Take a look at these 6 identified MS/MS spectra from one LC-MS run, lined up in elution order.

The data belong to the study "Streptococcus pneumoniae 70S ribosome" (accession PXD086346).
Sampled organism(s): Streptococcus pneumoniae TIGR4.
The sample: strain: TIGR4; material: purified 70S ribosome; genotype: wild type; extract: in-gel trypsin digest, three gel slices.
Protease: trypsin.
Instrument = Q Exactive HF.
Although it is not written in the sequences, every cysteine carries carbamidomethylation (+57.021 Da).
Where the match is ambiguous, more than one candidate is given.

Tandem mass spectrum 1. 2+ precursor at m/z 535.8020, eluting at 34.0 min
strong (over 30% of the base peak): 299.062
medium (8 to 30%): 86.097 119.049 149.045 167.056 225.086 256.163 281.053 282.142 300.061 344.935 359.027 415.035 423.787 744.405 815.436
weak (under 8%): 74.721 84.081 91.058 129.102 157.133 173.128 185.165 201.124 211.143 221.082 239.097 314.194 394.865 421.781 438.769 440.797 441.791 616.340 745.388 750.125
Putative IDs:
- AALAGAQEAIR	0.90
Molecular formula: C45H79N15O15
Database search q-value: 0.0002
From protein: Methionine import ATP-binding protein MetN (metN, Q97T09)
Protein positions: 330-340
Residues whose order the peaks leave open: A1-L3, G5-A6, Q7-R11
Fragment ions: 86.097 [Imm-L/I], 256.163 [b3], 616.340 [y5], 744.405 [y7], 815.436 [y8]

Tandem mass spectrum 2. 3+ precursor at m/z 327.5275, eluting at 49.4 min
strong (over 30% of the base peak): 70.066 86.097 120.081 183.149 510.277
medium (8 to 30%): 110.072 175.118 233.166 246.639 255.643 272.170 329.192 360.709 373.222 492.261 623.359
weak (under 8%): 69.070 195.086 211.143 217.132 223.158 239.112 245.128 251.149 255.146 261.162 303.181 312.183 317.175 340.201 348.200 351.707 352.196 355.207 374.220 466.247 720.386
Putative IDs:
- IFPIHTPR	0.99
Molecular formula: C47H73N13O10
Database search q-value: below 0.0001
From protein: Large ribosomal subunit protein bL19 (rplS, Q97QC6)
Protein positions: 73-80
Residues whose order the peaks leave open: I1-F2
Fragment ions: 70.066 [Imm-P], 86.097 [Imm-L/I], 110.072 [Imm-H], 120.081 [Imm-F], 175.118 [y1], 183.149 [int(PI-28)], 211.143 [int(PI)], 217.132 [int(FP-28)], 233.166 [a2], 239.112 [int(HT)], 245.128 [int(FP)], 246.639 [y4-18(2+)], 251.149 [int(IH)], 255.146 [y2-17], 255.643 [y4(2+)], 261.162 [b2], 272.170 [y2], 303.181 [y5-18(2+)], 312.183 [y5(2+)], 340.201 [b3-18], 348.200 [int(PIH)], 351.707 [y6-18(2+)], 352.196 [y6-17(2+)], 355.207 [b6(2+)], 360.709 [y6(2+)], 373.222 [y3], 492.261 [y4-18], 510.277 [y4], 623.359 [y5]

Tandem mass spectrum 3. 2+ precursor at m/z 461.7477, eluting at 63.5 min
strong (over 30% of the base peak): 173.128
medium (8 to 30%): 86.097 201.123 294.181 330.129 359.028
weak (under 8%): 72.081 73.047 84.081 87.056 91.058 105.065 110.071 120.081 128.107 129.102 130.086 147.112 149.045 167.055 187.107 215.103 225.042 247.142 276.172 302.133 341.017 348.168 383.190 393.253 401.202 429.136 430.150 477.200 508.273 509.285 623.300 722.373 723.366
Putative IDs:
- SIVDDVFK	0.99
Molecular formula: C42H67N9O14
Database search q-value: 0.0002
From protein: Uncharacterized protein (SP_1145, A0A0H2UQ82)
Protein positions: 178-185
Residues whose order the peaks leave open: S1-I2
Fragment ions: 72.081 [Imm-V], 84.081 [Imm-K-17], 86.097 [Imm-L/I], 120.081 [Imm-F], 129.102 [y1-18], 130.086 [y1-17], 147.112 [y1], 173.128 [a2], 187.107 [int(VD-28)], 201.123 [b2], 215.103 [int(VD)], 247.142 [int(VF)], 276.172 [y2-18], 294.181 [y2], 330.129 [int(VDD)], 393.253 [y3], 477.200 [int(DDVF)], 508.273 [y4], 623.300 [y5], 722.373 [y6]

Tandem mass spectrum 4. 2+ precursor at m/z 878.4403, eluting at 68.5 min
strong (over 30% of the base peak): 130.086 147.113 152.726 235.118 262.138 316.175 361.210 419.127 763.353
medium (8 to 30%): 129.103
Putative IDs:
- HPVFGQVIDGMDVVDK	0.90
Molecular formula: C78H122N20O24S
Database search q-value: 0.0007
From protein: Peptidyl-prolyl cis-trans isomerase (SP_0771, A0A0H2UPH6)
Protein positions: 221-236
Residues whose order the peaks leave open: H1-P2, V3-D9, G10-V13
Fragment ions: 129.103 [y1-18], 130.086 [y1-17], 147.113 [y1], 235.118 [b2], 262.138 [y2], 316.175 [b3-18], 361.210 [y3], 763.353 [y7]

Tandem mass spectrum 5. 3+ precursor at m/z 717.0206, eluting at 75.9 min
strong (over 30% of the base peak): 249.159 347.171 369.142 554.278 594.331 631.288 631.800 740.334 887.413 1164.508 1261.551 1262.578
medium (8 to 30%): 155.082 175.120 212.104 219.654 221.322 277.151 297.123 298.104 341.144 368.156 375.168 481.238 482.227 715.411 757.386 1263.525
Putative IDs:
- QADAILYIPGGYFGEGHNAR	0.90
Molecular formula: C97H141N27O29
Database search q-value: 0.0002
From protein: Polysaccharide pyruvyl transferase domain-containing protein (SP_0355, A0A0H2UNJ0)
Protein positions: 64-83
Residues whose order the peaks leave open: Q1-I8, G10-Y12, G14-E15, G16-A19
Fragment ions: 155.082 [int(PG)], 175.120 [y1], 212.104 [int(PGG)], 297.123 [b3-18], 298.104 [b3-17], 368.156 [b4-18], 369.142 [b4-17], 375.168 [int(PGGY)], 481.238 [b5-18], 482.227 [b5-17], 554.278 [y5], 594.331 [b6-18], 631.288 [y12(2+)], 740.334 [y7], 757.386 [b7-18], 887.413 [y8], 1164.508 [y11], 1261.551 [y12]

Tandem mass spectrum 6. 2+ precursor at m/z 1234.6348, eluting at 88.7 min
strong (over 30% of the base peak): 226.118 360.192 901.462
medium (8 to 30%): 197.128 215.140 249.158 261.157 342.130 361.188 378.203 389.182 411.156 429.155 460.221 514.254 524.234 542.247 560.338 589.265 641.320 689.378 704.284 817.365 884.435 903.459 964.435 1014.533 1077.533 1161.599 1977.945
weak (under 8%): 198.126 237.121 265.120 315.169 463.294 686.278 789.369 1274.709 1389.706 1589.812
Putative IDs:
- ITYLPQYAEDLFIPDESIVNK	0.99
Molecular formula: C115H174N24O36
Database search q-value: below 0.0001
From protein: Capsular polysaccharide biosynthesis protein Cps4F (cps4F, A0A0H2UNL7)
Protein positions: 198-218
Residues whose order the peaks leave open: I1-T2, P5-Y7, A8-E9, P14-D15, S17-V19, N20-K21
Fragment ions: 197.128 [b2-18], 215.140 [b2], 226.118 [int(PQ)], 261.157 [y2], 342.130 [int(PDE)], 360.192 [b3-18], 378.203 [b3], 389.182 [int(PQY)], 460.221 [int(PQYA)], 542.247 [int(PDESI)], 560.338 [y5], 589.265 [int(PQYAE)], 689.378 [y6], 704.284 [int(PQYAED)], 884.435 [y8-17], 901.462 [y8], 1014.533 [y9], 1161.599 [y10], 1274.709 [y11], 1389.706 [y12], 1589.812 [y14], 1977.945 [y17]